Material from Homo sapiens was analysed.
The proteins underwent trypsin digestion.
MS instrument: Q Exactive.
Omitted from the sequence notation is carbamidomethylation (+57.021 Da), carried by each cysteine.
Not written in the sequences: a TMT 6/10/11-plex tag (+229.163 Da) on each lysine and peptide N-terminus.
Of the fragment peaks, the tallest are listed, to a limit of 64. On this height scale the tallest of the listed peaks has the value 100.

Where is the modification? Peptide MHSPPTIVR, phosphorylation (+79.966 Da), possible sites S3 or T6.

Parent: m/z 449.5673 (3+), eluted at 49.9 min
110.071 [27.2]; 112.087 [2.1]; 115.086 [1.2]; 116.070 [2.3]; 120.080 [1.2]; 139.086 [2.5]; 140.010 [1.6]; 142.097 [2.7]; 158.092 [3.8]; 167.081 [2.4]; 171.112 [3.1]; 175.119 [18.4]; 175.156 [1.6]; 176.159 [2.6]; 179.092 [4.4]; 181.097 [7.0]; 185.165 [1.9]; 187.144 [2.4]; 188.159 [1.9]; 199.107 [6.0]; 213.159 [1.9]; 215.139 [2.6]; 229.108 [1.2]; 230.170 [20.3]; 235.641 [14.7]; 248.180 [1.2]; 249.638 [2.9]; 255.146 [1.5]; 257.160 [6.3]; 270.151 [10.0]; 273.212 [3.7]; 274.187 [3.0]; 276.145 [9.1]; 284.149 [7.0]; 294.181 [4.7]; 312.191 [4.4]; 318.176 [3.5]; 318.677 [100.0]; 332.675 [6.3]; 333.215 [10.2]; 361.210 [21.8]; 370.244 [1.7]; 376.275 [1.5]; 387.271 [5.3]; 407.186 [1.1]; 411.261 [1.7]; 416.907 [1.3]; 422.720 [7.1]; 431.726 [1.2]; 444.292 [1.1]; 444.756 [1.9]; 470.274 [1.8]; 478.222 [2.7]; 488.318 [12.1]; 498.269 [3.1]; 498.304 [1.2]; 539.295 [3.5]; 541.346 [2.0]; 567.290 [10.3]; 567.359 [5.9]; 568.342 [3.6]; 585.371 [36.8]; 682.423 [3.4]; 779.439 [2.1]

The answer is S3, corresponding to MHS(+79.97)PPTIVR. The evidence from y4 at 488.318, y5 at 585.371 and y6 at 682.423 fits S3 and not T6.

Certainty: secure
Peak labels:
585.371,y5
110.071,imm H
361.210,b1
230.170,cleaved tag
175.119,y1
488.318,y4
567.290,b3-H3PO4
333.215,a1
181.097,int PT-H2O
284.149,b3-H3PO4 2+
332.675,b4-H3PO4 2+
257.160,y2-NH3
199.107,int PT
567.359,y5-H2O
387.271,y3
294.181,int PTI-H2O
312.191,int PTI
158.092,y1-NH3
568.342,y5-NH3
682.423,y6
498.269,b2
171.112,int PT-CO
274.187,y2
249.638,b2 2+
215.139,int TI
187.144,int TI-CO
112.087,imm R-NH3
185.165,int IV-CO
444.756,y8-H3PO4 2+
213.159,int IV
470.274,a2
411.261,int PTIV
370.244,y3-NH3
416.907,precursor-H3PO4 3+
431.726,b6-H3PO4 2+